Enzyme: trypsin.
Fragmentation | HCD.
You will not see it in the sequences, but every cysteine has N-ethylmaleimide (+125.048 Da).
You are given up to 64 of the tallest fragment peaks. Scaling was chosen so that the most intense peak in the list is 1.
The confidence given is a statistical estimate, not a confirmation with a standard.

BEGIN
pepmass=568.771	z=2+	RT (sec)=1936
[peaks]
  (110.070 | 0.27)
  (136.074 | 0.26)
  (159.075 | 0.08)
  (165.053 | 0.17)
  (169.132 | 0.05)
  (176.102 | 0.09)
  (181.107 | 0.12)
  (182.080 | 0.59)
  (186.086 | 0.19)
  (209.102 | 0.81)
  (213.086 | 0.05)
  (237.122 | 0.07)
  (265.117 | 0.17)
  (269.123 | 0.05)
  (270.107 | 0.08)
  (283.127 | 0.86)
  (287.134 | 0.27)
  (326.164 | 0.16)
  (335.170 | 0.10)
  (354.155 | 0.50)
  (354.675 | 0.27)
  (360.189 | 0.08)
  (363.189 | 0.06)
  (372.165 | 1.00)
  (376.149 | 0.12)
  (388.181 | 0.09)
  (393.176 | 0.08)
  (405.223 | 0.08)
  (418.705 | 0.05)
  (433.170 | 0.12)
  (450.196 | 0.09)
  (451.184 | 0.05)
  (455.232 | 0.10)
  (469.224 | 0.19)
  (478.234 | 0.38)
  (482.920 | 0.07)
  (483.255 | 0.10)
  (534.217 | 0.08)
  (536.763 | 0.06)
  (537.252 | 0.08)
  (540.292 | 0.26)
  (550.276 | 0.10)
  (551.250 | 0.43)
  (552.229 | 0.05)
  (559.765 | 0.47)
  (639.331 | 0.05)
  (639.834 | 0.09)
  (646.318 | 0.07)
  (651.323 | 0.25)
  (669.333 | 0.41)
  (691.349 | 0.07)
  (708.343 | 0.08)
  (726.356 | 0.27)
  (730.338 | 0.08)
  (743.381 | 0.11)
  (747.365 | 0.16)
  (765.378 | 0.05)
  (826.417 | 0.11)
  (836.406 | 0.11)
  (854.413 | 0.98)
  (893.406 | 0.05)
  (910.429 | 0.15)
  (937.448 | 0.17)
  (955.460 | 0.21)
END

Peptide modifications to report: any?
No modifications to list.

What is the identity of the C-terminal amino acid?
Y (tyrosine).

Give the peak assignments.
182.080 y(1) +Y
283.127 y(2) +T
765.378 y(7)
209.102 b(2) +HA
372.165 b(3) +Y
669.333 b(6) +PVT
335.170 b(6)^2
726.356 b(7) +G
854.413 b(8) +Q
955.460 b(9) +T
478.234 b(9)^2
265.117 y(2)-H2O
393.176 y(3)-H2O
450.196 y(4)-H2O
451.184 y(4)-NH3
552.229 y(5)-NH3
747.365 y(7)-H2O
910.429 y(8)-H2O
354.155 b(3)-H2O
550.276 b(5)-H2O
651.323 b(6)-H2O
326.164 b(6)-H2O^2
708.343 b(7)-H2O
354.675 b(7)-H2O^2
836.406 b(8)-H2O
418.705 b(8)-H2O^2
937.448 b(9)-H2O
181.107 a(2)
826.417 a(8)
559.765 p-H2O^2
159.075 int. TG
186.086 int. GQ
269.123 int. TGQ-H2O
287.134 int. TGQ
360.189 int. YPV
388.181 int. TGQT
483.255 int. PVTGQ
110.070 imm(H)
136.074 imm(Y)

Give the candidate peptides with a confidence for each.
HAYPVTGQTY (0.99)

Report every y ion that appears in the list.
y1, y2 and y7.